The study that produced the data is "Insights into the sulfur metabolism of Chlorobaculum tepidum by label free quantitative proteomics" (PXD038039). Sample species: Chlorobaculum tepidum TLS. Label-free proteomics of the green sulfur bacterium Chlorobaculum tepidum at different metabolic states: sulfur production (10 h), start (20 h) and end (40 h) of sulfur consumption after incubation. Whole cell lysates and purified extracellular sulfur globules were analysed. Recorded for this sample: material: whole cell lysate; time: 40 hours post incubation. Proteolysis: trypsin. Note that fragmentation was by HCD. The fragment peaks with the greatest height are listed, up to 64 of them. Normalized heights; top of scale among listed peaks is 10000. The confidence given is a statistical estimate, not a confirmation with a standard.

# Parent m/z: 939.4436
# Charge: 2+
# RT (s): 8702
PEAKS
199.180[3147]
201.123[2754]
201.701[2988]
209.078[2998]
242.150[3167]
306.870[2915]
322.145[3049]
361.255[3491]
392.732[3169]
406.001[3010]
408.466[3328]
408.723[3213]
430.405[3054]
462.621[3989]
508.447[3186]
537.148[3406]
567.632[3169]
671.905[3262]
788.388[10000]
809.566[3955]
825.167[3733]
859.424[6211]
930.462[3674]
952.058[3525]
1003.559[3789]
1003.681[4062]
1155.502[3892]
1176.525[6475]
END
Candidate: SILQEMMDAAPTSEAQR
Certainty: fairly high, 90%
Modifications: none; Calculated mass: 1876.8659 Da; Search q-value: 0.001; Protein's organism: Chlorobaculum tepidum; Order taken from the database: S1-I2, L3-M6, M7-D8, P11-R17
Assigned peaks:
788.39  y7
859.42  y8
930.46  y9
1176.53  y11
201.12  b2